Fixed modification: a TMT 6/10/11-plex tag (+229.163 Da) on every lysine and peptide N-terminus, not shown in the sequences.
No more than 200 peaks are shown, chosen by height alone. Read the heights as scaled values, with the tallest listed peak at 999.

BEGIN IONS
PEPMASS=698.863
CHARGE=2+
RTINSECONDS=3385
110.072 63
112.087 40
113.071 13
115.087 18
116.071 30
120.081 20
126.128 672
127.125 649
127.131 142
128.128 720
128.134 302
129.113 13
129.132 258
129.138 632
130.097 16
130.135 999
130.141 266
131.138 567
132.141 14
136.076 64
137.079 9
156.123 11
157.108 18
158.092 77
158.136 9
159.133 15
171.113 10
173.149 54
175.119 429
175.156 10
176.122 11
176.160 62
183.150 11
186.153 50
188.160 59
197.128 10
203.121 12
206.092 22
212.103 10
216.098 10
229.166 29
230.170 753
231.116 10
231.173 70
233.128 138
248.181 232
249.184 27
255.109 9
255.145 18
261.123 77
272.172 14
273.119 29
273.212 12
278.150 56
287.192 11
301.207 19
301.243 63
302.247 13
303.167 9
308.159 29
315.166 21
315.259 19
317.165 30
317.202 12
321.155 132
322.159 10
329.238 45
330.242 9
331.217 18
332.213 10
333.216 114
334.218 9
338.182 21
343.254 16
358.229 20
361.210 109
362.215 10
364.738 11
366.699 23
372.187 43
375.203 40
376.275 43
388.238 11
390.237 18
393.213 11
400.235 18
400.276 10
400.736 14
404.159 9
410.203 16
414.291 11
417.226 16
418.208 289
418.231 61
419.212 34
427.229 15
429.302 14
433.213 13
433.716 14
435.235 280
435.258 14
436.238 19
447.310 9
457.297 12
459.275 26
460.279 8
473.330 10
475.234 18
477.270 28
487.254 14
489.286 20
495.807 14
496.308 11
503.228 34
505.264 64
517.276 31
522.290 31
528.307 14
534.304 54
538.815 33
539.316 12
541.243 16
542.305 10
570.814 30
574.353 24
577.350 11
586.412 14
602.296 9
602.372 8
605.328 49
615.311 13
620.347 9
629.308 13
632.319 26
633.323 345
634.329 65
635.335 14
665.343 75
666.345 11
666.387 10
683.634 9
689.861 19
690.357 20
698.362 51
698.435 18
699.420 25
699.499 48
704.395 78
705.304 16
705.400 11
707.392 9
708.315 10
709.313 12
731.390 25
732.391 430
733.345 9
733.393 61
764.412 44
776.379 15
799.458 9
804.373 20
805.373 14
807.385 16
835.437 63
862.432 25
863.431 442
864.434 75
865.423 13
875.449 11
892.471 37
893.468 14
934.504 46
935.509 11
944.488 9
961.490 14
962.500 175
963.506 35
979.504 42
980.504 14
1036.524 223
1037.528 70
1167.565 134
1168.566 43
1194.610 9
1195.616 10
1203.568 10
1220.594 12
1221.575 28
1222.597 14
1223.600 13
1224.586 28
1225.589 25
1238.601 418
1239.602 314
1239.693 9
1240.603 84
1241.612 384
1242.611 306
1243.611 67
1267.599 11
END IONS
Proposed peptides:
- MGSQVMVPYR	very high, 99%
Mods: only the fixed ones | Chemical formula: C58[13C]4H102N15[15N]O16S2 | Share of listed intensity explained: 72% | Bonds covered: 9 of 9 | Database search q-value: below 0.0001 | Observed mass: 1395.711 Da
Labelled peaks: 112.09 immonium R-NH3, 126.13 tag reporter, 127.13 tag reporter, 127.13 tag reporter, 128.13 tag reporter, 128.13 tag reporter, 129.11 immonium R, 129.13 tag reporter, 129.14 tag reporter, 130.14 tag reporter, 130.14 tag reporter, 131.14 tag reporter, 132.14 tag reporter M+1, 136.08 immonium Y, 137.08 immonium Y M+1, 157.11 y1-H2O, 158.09 y1-NH3, 175.12 y1, 176.12 y1 M+1, 197.13 int(VP), 203.12 int(VM-CO), 216.10 int(SQ), 230.17 tag ion, 231.12 int(VM), 231.17 tag ion M+1, 233.13 int(PY-CO), 255.11 int(GSQ-H2O), 261.12 int(PY), 273.12 int(GSQ), 315.17 int(SQV), 321.16 y2-NH3, 322.16 y2-NH3 M+1, 333.22 a1, 334.22 a1 M+1, 338.18 y2, 361.21 b1, 362.22 b1 M+1, 372.19 int(GSQV), 390.24 a2, 417.23 y3-H2O, 418.21 y3-NH3, 418.23 b2, 419.21 y3-NH3 M+1, 435.24 y3, 436.24 y3 M+1, 477.27 a3, 487.25 b3-H2O, 505.26 b3, 517.28 y4-NH3, 534.30 y4, 605.33 a4, 615.31 b4-H2O, 633.32 b4, 634.33 b4 M+1, 635.34 b4 M+2, 665.34 y5, 666.35 y5 M+1, 689.86 precursor-H2O++, 690.36 precursor-NH3++, 704.40 a5, 705.40 a5 M+1, 732.39 b5, 733.39 b5 M+1, 764.41 y6, 835.44 a6, 863.43 b6, 864.43 b6 M+1, 875.45 y7-NH3, 892.47 y7, 893.47 y7 M+1, 934.50 a7, 935.51 a7 M+1, 944.49 b7-H2O, 961.49 y8-H2O, 962.50 b7, 963.51 b7 M+1, 979.50 y8, 980.50 y8 M+1, 1036.52 y9, 1037.53 y9 M+1

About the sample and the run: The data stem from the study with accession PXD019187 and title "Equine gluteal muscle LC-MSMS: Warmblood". The origin of the sample is Equus caballus. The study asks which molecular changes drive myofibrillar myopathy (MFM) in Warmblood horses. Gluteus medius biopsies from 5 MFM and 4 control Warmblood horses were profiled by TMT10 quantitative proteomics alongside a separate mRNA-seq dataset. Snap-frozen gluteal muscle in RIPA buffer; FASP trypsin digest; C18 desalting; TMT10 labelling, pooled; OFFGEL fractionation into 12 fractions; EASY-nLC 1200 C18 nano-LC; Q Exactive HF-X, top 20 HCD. Sample conditions: strain: Warmblood; material: gluteus medius muscle; mixed groups: myofibrillar myopathy and control horses in one TMT10 set; extract: RIPA buffer protein extract, tryptic peptides. Digestion enzyme: trypsin.